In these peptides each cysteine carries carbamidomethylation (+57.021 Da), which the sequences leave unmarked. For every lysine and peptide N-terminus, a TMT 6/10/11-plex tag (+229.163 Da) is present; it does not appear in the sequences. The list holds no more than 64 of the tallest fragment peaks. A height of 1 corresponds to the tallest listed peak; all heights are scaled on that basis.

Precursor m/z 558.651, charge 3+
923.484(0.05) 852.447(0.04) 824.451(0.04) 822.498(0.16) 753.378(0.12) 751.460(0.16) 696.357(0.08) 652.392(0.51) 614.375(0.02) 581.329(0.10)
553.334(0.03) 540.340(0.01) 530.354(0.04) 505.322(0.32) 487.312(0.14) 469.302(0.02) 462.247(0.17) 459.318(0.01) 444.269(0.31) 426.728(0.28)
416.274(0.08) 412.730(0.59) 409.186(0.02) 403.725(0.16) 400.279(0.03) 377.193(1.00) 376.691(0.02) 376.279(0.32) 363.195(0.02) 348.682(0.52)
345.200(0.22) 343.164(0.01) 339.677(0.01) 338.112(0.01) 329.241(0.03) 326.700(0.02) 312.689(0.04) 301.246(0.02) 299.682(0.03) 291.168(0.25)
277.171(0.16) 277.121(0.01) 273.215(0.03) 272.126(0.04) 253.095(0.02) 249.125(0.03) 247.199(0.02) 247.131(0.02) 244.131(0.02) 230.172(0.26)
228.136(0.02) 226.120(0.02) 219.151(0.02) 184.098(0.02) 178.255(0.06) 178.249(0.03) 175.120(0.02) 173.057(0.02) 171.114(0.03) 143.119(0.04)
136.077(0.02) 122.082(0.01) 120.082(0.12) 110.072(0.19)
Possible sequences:
#1 N[+0.9840]VHDGVAVFEK: confident, 99%
Modified residues: deamidation on N1
Calculated monoisotopic mass: 1672.9190 Da
Matched intensity: 79%
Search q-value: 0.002
From protein: Iron-containing alcohol dehydrogenase (Dhaf_0514, B8FUT5)
Precursor neutral mass: 1672.931 Da
Order not fixed by the main ion series: none
Labelled peaks:
110.07	immonium H
120.08	immonium F
143.12	internal-VA-CO
171.11	internal-VA
173.06	internal-DG
228.14	internal-GVA
230.17	cleaved tag
249.13	internal-FE-CO
253.10	internal-HD
272.13	internal-DGV
277.12	internal-FE
291.17	b3(2+)
326.70	y3(2+)
339.68	b4-H2O(2+)
343.16	internal-DGVA
345.20	b1
348.68	b4(2+)
376.28	y1
377.19	b5(2+)
409.19	internal-VHDG
416.27	a2
426.73	b6(2+)
444.27	b2
462.25	b7(2+)
487.31	y2-H2O
505.32	y2
553.33	a3
581.33	b3
652.39	y3
696.36	b4
751.46	y4
753.38	b5
822.50	y5
824.45	a6
852.45	b6
923.48	b7

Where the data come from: The origin of the sample is Desulfitobacterium hafniense DCB-2. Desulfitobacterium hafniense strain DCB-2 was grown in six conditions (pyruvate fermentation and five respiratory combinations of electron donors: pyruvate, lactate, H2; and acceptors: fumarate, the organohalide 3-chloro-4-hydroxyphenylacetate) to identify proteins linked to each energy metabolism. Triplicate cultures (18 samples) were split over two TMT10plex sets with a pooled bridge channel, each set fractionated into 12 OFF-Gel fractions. The sample: strain: DCB-2; material: cells; extract: OFF-Gel peptide fraction; fraction: 02. Digestion enzyme: trypsin. Spectra were acquired by HCD fragmentation; the instrument was Orbitrap Fusion Lumos.